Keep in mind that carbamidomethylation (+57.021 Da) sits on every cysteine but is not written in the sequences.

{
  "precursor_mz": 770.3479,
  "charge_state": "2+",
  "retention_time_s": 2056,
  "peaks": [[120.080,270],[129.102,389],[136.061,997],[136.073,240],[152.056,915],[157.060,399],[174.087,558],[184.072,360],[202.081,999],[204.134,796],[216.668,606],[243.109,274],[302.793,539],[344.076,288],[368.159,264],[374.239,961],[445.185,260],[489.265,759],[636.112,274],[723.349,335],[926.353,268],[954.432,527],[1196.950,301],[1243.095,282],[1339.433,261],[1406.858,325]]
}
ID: NSANGAAACSFDGIGK, good
Modified residues: only the fixed ones; Elemental formula: C62H98N20O24S; Mass error: +1.9 ppm; Matched intensity: 47%; Bond coverage: 5 of 15; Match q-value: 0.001
Peak labels:
| m/z | ion |
|---|---|
| 204.134 | y(2) +GK |
| 374.239 | y(4) +GI |
| 489.265 | y(5) +D |
| 954.432 | y(9) |
| 202.081 | b(2) +NS |
| 129.102 | y(1)-H2O |
| 184.072 | b(2)-H2O |
| 174.087 | a(2) |
| 243.109 | ANG internal |
| 120.080 | F immonium |

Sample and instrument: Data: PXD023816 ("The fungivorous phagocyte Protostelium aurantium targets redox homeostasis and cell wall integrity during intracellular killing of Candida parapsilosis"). Organisms in this study: Lodderomyces parapsilosis and Planoprotostelium fungivorum. Sample conditions: material: amoeba trophozoite cytoplasmic granules; medium: 2 mM phosphate buffer with Candida parapsilosis as food; extract: 2% acetic acid extract of membrane pellet, 10 kDa concentrated. Proteins were proteolysed with trypsin. Note that the instrument was Q Exactive HF.